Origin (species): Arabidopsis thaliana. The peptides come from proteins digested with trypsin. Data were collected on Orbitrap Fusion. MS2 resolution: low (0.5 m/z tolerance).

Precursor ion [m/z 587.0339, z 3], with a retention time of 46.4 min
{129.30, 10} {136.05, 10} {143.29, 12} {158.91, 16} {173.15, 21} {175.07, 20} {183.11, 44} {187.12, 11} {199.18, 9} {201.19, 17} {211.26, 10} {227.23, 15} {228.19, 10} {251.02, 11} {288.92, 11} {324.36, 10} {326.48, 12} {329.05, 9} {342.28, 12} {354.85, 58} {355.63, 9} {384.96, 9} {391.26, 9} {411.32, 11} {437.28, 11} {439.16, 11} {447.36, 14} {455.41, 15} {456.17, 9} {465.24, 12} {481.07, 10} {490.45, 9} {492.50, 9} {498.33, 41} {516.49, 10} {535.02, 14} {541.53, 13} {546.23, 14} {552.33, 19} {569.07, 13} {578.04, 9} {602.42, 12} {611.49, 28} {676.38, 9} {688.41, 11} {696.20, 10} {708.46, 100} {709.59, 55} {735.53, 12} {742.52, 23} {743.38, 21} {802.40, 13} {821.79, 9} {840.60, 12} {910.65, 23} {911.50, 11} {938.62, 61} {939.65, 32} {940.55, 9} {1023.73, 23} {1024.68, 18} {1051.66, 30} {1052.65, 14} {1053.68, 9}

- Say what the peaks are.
  y1 (175.07); y6++ (354.85); y7++ or b7-H2O++ (411.32); y4 (498.33); y5 (611.49); y6 or y12++ (708.46); b6 (742.52); y7 (821.79); b8 (938.62); b8 13C (939.65); b9 (1051.66); b9 13C (1052.65)

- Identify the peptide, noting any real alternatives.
  ETLRIEPVIPLLIPR 0.99